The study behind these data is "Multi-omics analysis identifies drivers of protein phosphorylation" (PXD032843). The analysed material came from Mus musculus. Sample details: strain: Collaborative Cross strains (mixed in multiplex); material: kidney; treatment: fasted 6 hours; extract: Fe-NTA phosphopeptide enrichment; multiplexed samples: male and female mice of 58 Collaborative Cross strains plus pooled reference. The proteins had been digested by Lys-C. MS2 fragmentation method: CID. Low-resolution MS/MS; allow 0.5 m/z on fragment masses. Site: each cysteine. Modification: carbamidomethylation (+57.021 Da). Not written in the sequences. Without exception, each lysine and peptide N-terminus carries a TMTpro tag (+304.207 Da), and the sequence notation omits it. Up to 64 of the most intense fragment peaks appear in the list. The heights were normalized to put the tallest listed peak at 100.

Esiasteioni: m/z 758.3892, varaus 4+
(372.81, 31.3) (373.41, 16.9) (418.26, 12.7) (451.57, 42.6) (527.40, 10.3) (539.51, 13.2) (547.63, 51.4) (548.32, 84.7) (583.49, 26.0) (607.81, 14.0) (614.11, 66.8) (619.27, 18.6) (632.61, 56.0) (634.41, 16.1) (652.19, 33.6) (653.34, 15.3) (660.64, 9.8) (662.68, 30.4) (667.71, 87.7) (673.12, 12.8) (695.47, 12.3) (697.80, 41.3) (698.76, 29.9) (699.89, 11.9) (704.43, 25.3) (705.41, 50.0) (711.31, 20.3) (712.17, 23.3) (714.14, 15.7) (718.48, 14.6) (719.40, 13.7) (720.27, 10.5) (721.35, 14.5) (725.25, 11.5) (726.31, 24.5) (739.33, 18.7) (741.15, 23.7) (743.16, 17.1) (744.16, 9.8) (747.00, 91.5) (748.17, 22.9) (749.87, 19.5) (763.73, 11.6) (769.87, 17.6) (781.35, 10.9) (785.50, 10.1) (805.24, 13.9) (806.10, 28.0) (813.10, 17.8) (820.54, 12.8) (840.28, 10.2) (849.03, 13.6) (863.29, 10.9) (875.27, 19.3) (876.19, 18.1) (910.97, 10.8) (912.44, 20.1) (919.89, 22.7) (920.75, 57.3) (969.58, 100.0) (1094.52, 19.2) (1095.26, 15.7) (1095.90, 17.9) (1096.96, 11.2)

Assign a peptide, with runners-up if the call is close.
ISFPANCPDTMASAPIAAS[Phospho]PPVK (confidence 98%)

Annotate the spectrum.
372.81: y4^2
418.26: b1
451.57: y1
527.40: y7^2
632.61: y9^2
634.41: b3-H2O
652.19: b3
653.34: b3 13C
662.68: y11-H3PO4^2
711.31: y11^2
747.00: y12^2
769.87: b11^2
820.54: b5
849.03: b13^2
863.29: y14^2
920.75: y15^2
1094.52: b7
1095.26: b19-H3PO4^2

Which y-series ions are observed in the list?
y1, y4, y7, y9, y11, y12, y14 and y15.

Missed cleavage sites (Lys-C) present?
It has none.